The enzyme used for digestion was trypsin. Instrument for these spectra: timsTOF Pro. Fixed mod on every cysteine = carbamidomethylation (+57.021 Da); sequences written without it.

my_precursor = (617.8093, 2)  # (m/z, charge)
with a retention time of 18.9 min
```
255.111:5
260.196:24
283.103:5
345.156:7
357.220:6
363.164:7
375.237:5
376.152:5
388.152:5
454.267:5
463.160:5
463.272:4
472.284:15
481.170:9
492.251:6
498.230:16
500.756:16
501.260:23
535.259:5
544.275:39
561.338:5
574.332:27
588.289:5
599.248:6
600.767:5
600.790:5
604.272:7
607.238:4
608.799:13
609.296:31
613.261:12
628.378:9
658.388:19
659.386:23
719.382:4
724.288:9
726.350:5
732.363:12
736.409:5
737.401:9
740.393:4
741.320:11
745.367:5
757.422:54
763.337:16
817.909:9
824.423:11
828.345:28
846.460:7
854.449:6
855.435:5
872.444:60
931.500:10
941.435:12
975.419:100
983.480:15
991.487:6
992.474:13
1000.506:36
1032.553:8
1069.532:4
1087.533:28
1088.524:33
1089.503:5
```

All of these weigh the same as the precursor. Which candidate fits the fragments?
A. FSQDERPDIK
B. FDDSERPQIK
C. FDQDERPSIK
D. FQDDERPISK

A
Ion matches (b and y): 13 for A, 4 for B, 4 for C and 2 for D.

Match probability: 99%
What each peak is:
- 260.196: y2
- 472.284: y4
- 628.378: y5
- 757.422: y6
- 872.444: y7
- 1000.506: y8
- 500.756: y8++
- 1087.533: y9
- 544.275: y9++
- 363.164: b3
- 607.238: b5
- 763.337: b6
- 975.419: b8
- 357.220: y3-H2O
- 454.267: y4-H2O
- 740.393: y6-NH3
- 854.449: y7-H2O
- 855.435: y7-NH3
- 983.480: y8-NH3
- 492.251: y8-NH3++
- 1069.532: y9-H2O
- 535.259: y9-H2O++
- 345.156: b3-H2O
- 608.799: parent-H2O++
- 609.296: parent-NH3++
- 498.230: DERP internal